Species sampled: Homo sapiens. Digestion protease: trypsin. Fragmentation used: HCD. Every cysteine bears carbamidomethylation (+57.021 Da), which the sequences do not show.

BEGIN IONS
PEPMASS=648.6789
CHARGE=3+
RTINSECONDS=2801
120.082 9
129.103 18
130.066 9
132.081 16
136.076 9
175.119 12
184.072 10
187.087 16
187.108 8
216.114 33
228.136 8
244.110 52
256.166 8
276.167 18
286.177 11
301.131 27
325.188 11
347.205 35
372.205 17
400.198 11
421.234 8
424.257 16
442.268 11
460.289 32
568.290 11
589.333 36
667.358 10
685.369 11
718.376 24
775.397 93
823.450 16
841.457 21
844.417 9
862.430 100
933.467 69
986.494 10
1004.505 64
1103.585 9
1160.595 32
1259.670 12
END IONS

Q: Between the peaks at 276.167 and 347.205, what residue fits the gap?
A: gap=71.038; residue=alanine (A); residue mass=71.037

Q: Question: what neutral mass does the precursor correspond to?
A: Evaluating 3 × (m/z − 1.00728) gives 1943.015 Da.

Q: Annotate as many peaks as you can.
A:
175.119 → y_1
276.167 → y_2
347.205 → y_3
460.289 → y_4
589.333 → y_5
718.376 → y_6
775.397 → y_7
862.430 → y_8
933.467 → y_9
1004.505 → y_10
1160.595 → y_12
1259.670 → y_13
244.110 → b_2
301.131 → b_3
400.198 → b_4
685.369 → b_7
841.457 → b_9
844.417 → y_8-H2O
986.494 → y_10-H2O
568.290 → b_6-H2O
667.358 → b_7-H2O
823.450 → b_9-H2O
216.114 → a_2
372.205 → a_4
187.108 → VS internal
228.136 → GVA internal
256.166 → VVG internal
286.177 → VSV internal

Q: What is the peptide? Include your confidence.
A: {"GWGVSVVVGVAASGEEIATR": "99%"}